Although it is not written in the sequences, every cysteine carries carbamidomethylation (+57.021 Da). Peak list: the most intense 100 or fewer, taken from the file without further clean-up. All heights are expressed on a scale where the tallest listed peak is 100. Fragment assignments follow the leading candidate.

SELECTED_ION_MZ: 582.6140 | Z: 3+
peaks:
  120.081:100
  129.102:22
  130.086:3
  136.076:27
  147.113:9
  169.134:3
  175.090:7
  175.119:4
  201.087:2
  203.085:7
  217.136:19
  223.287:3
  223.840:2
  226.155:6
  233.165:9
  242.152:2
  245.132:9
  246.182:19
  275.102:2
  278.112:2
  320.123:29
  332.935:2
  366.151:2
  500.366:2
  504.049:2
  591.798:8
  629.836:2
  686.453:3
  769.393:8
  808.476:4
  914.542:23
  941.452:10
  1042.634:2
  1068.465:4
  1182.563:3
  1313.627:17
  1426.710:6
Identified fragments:
147.113	y1+
246.182	y2+
769.393	y6+
941.452	y8+
591.798	y10++
1313.627	y11+
1426.710	y12+
320.123	b3+
129.102	y1-H2O+
130.086	y1-NH3+
217.136	internal-IM-CO
242.152	internal-LQ
245.132	internal-IM
120.081	imm F
Top candidate: DGFIMLQGDHRDDVK [0.99]
Mods: none; Chemical formula: C74H116N22O25S; Monoisotopic mass: 1744.8203 Da; Explained intensity: 68%; From protein: Protein translation factor SUI1 homolog (NVIE_001560, A0A060HL74); Stretches of unproven order: D1-F3, L6-Q7, G8-D9, H10-D13

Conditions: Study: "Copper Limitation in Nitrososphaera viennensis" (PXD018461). Species: Nitrososphaera viennensis EN76. Sample details: strain: EN76; material: cells; treatment: copper limitation (TETA chelator); time: 13 days; extract: TRIzol protein extract. The protein sample was treated with trypsin for digestion. Tandem mass spectra were obtained on Q Exactive Plus. These are deconvoluted peaks, so an ion of higher charge, the precursor included, can appear at its 1+ m/z.